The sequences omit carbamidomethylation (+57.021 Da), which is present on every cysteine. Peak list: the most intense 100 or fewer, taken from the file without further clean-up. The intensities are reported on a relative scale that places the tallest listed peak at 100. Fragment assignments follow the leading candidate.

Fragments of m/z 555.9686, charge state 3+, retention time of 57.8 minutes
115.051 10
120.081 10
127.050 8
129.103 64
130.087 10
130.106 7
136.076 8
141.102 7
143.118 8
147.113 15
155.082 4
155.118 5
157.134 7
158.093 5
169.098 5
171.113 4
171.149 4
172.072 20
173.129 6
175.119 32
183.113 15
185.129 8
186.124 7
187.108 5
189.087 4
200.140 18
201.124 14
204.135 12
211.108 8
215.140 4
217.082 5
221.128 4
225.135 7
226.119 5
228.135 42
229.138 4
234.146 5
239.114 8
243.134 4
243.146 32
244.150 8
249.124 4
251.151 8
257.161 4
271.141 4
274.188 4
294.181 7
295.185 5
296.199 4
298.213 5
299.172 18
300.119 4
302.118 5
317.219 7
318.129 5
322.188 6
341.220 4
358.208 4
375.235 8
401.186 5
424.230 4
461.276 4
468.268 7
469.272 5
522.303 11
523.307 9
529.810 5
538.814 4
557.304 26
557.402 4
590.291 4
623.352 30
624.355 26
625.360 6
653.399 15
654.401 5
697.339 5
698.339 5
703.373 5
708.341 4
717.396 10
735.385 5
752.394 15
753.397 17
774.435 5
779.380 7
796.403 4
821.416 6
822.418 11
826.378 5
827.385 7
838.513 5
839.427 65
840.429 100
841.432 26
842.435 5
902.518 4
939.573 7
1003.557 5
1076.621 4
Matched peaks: 129.103 y1-H2O, 130.087 y1-NH3, 130.106 y1-H2O M+1, 147.113 y1, 171.149 a2, 234.146 y2, 461.276 y4, 708.341 b7, 774.435 y7, 779.380 b8
Putative IDs:
1) VVSHNGNAIEAINISK (0.90)
Theoretical neutral mass: 1664.8846 Da
Error: -0.4 ppm
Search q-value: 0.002
Protein's organism: Staphylococcus aureus
Apparently also in the isolation window: GGGVSETFTVR (2+, m/z 555.28): 115.051 b2, 172.072 b3, 175.119 y1, 271.141 b4, 274.188 y2, 375.235 y3, 522.303 y4, 623.352 y5, 752.394 y6, 839.427 y7

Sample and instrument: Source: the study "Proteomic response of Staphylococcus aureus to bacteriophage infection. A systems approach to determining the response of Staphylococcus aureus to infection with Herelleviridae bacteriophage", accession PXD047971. The origin of the sample is Staphylococcus aureus. Sample details: strain: SA191REV (sequence type 239); material: cells; medium: LB. Proteolytic enzyme: trypsin. Mass spectrometer used: Q Exactive HF.